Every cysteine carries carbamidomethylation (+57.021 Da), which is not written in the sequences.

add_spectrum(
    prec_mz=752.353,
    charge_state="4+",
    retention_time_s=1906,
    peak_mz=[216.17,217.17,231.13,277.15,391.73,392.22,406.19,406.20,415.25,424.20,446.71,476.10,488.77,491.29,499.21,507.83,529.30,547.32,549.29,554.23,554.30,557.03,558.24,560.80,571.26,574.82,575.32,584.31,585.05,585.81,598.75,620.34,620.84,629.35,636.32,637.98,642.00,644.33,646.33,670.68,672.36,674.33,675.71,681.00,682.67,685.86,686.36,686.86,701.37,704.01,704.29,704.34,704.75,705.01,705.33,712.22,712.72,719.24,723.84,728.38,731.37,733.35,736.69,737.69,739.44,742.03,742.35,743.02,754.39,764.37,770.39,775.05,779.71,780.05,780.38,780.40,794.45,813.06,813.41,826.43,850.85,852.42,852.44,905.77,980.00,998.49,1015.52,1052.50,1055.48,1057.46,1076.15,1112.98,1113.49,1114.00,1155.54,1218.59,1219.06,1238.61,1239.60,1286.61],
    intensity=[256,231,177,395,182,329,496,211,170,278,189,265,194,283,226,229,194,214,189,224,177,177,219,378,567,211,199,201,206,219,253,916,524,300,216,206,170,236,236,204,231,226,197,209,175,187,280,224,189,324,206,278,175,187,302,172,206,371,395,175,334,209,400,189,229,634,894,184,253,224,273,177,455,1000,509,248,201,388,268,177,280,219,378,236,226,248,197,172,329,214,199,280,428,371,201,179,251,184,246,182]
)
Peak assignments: 424.20 y3 +EEF | 571.26 y4 +F | 554.23 b4 | 560.80 b9 2+ | 1055.48 b18 2+ | 704.01 b18 3+ | 742.35 b19 3+ +N | 780.05 b20 3+ +L | 813.06 b21 3+ +V | 406.20 y3-H2O
ID: RLM[+15.9949]HPQPEDPAKESYQDANLVFEEF
Certainty: 90%
Other candidates: none
Chemical formula: C133H196N34O44S
Backbone bonds with an ion: 7 of 24
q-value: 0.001
Source protein: S-arrestin (SAG, P10523)
Species: Homo sapiens
Measured neutral mass: 3005.383 Da

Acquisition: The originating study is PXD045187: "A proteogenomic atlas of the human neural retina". In terms of species, the sample is from Homo sapiens. Cleaved with chymotrypsin. The measurements were made on timsTOF Pro 2. Expect fragment mass errors of up to 0.5 m/z.